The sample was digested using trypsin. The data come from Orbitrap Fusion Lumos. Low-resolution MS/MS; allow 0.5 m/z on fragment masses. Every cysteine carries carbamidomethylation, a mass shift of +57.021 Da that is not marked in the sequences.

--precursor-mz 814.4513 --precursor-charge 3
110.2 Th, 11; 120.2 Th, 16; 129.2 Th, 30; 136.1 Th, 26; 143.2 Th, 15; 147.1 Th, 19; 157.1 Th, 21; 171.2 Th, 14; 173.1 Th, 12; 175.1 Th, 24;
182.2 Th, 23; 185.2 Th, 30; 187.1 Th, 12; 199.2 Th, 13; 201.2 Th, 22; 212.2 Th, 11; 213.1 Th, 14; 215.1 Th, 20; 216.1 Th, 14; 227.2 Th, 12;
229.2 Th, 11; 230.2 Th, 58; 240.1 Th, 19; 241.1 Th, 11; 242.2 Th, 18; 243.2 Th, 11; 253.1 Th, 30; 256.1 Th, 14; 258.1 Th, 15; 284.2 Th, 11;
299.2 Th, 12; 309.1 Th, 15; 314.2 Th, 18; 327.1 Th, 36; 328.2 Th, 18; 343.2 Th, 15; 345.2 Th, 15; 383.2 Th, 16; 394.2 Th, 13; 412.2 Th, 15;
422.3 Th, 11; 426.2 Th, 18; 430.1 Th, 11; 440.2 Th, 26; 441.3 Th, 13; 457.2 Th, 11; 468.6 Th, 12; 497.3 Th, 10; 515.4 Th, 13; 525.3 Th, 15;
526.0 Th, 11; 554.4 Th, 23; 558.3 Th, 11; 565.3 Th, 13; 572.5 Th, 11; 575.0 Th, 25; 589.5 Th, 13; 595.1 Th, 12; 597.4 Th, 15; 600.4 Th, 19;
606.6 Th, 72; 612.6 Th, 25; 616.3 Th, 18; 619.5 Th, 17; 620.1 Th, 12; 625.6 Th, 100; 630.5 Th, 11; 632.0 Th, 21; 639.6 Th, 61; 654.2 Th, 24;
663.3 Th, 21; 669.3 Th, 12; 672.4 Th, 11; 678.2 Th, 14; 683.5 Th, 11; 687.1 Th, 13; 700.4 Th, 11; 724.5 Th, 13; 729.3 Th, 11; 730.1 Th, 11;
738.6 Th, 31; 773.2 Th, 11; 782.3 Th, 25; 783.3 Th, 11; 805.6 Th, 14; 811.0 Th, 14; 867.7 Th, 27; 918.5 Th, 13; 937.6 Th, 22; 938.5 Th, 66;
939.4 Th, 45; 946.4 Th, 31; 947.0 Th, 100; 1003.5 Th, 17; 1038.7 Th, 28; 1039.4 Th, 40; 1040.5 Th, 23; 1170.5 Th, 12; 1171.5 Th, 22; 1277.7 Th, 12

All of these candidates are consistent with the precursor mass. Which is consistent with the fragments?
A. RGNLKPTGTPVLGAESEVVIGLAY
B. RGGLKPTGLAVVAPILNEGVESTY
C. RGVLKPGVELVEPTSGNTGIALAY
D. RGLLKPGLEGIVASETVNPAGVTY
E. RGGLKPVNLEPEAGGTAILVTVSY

RGVLKPGVELVEPTSGNTGIALAY, option C. b and y ion matches: 5 for A, 5 for B, 17 for C, 6 for D and 6 for E.

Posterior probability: 99%
Fragment assignments:
- y1, 182.2
- y2, 253.1
- b3²⁺, 157.1
- b4, 426.2
- b5, 554.4
- b11²⁺, 575.0
- b12, 1277.7
- b12²⁺, 639.6
- b14²⁺, 738.6
- b17²⁺, 867.7
- b19²⁺, 946.4
- b21²⁺, 1038.7
- a1, 129.2
- b9-H2O or b18²⁺, 918.5
- imm(Y), 136.1